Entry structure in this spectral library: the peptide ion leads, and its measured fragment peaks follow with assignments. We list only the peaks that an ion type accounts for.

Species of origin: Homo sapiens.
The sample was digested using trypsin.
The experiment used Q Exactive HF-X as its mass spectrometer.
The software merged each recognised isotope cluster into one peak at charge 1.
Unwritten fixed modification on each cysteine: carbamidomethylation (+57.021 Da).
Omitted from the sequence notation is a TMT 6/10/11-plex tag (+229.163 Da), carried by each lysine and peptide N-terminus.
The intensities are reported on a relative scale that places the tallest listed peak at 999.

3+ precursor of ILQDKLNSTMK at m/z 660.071
• 101.071 = 30 imm(Q)
• 230.171 = 999 tag ion
• 315.260 = 197 a1
• 343.255 = 250 b1
• 376.277 = 183 y1
• 456.340 = 106 b2
• 507.317 = 70 y2
• 584.399 = 35 b3
• 608.365 = 67 y3
• 640.397 = 168 y7++
• 695.398 = 82 y4
• 699.426 = 203 b4
• 714.442 = 41 internal LQDK
• 809.440 = 92 y5
• 922.525 = 65 y6
• 1056.686 = 76 b5
• 1141.776 = 45 a6
• 1169.777 = 58 b6
• 1394.812 = 31 y8
• 1471.897 = 23 b9
Chance of being right: 0.99